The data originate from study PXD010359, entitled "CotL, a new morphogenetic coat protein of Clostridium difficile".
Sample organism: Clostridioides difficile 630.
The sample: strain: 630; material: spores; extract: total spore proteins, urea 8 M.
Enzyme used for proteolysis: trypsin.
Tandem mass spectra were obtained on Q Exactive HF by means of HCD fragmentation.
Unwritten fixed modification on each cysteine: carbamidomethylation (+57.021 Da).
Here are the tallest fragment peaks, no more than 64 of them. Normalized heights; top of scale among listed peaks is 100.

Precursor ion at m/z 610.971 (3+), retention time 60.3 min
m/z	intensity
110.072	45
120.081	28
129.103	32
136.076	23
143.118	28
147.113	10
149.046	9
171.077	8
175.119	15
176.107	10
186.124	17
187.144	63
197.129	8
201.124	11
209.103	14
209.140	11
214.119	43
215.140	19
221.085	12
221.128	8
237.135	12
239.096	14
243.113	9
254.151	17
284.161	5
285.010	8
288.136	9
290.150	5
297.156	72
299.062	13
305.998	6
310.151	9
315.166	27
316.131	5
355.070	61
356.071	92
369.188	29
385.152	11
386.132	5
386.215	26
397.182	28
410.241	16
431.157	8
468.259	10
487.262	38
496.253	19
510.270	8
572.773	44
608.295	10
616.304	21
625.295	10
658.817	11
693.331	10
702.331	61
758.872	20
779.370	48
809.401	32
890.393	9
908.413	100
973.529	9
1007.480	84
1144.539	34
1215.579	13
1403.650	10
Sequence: [Carbamyl]-GITISTAHVEYETPNR - high
PTMs: carbamylation on the N-terminus; Molecular formula: C78H123N23O28; Calculated mass: 1829.8908 Da; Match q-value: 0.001; Species: Clostridioides difficile; Measured neutral mass: 1829.891 Da; Residues the ladder does not order: G1-I2, T6-A7, P14-N15
Matched peaks:
908.41: y7+
1007.48: y8+
297.16: b3-H2O+
187.14: int(IT-CO)
702.33: y12++
779.37: y6+
110.07: imm H
572.77: y9++
214.12: b2+
487.26: y4+
1144.54: y9+
809.40: y14++
369.19: y3-NH3+
397.18: int(STAH)
315.17: b3+
386.22: y3+
136.08: imm Y
616.30: y5+
758.87: y13++
215.14: int(IT)
186.12: a2+
410.24: b4-H2O+
175.12: y1+
209.10: int(AH)
237.14: int(HV)
658.82: y11++
209.14: int(HV-CO)
201.12: int(IS)
1403.65: y12+
693.33: y12-H2O++
890.39: y7-H2O+
310.15: int(TAH)
197.13: int(IT-H2O)